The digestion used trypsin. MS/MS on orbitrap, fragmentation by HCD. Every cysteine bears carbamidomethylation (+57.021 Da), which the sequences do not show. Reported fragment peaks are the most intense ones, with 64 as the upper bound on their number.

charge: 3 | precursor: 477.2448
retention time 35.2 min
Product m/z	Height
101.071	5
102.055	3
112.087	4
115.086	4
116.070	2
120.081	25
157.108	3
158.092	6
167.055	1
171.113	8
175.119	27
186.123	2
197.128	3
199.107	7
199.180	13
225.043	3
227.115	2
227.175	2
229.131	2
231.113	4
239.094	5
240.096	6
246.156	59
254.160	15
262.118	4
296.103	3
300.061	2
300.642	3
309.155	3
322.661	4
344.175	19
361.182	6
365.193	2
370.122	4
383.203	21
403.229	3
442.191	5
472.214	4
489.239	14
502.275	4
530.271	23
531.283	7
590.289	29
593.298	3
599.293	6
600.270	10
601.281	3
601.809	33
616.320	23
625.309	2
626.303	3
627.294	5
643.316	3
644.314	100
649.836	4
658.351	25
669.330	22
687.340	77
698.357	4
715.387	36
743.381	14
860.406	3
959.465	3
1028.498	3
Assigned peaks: imm(Q) = 101.071, imm(E) = 102.055, imm(R-NH3) = 112.087, imm(F) = 120.081, y_1-H2O = 157.108, y_1-NH3 = 158.092, internal PT-CO = 171.113, y_1 = 175.119, internal VP = 197.128, internal PT = 199.107, y_2-NH3 = 229.131, y_2 = 246.156, b_2 = 254.160, internal FN = 262.118, b_5++ = 322.661, y_6++ = 344.175, y_3 = 361.182, b_3-H2O = 365.193, b_3 = 383.203, internal PTQD = 442.191, y_4-NH3 = 472.214, y_4 = 489.239, a_4 = 502.275, b_4 = 530.271, y_5 = 590.289, a_5 = 616.320, b_5-H2O = 626.303, b_5 = 644.314, y_6-H2O = 669.330, y_6 = 687.340, a_6 = 715.387, b_6 = 743.381
Assignment: RPEFNVPTQDAR
Assignment confidence: firm, 99%
Modifications: none
Elemental formula: C61H96N20O20
Calculated monoisotopic mass: 1428.7110 Da
Mass error: +1.1 ppm
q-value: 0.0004
Order taken from the database: R1-P2